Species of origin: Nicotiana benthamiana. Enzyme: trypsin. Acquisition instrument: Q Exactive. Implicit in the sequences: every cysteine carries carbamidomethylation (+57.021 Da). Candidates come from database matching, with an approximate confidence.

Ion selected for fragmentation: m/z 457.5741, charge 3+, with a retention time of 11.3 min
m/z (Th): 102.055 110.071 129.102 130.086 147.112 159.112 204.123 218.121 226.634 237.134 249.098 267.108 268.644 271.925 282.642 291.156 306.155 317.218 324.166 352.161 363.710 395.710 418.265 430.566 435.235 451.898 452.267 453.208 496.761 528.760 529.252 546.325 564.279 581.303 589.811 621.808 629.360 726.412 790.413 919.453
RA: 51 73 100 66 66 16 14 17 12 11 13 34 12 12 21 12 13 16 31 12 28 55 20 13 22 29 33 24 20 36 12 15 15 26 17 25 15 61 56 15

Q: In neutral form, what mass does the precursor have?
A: M = (m/z − 1.00728) × 3 = 1369.700 Da.

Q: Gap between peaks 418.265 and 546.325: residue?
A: Observed 128.060, residue mass 128.059, matched to glutamine (Q).

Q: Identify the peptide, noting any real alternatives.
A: {"KSVHEPM(+15.99)QTGLK": "secure, 99%"}

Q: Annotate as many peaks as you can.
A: immonium E at 102.055, immonium H at 110.071, y1-H2O at 129.102, y1-NH3 at 130.086, y1 at 147.112, y3++ at 159.112, b4-NH3++ at 218.121, b4++ at 226.634, int VH at 237.134, int HE-H2O at 249.098, int HE at 267.108, b5-NH3++ at 282.642, b5++ at 291.156, int SVH-H2O at 306.155, y3 at 317.218, int SVH at 324.166, y7-CH4SO++ at 363.710, y7++ at 395.710, y4 at 418.265, b4-NH3 at 435.235, precursor-NH3+++ at 451.898, int SVHE at 453.208, y9-CH4SO++ at 496.761, y9++ at 528.760, y5 at 546.325, b5-NH3 at 564.279, b5 at 581.303, y11-CH4SO++ at 589.811, y11++ at 621.808, y6-CH4SO at 629.360, y7-CH4SO at 726.412, y7 at 790.413, y8 at 919.453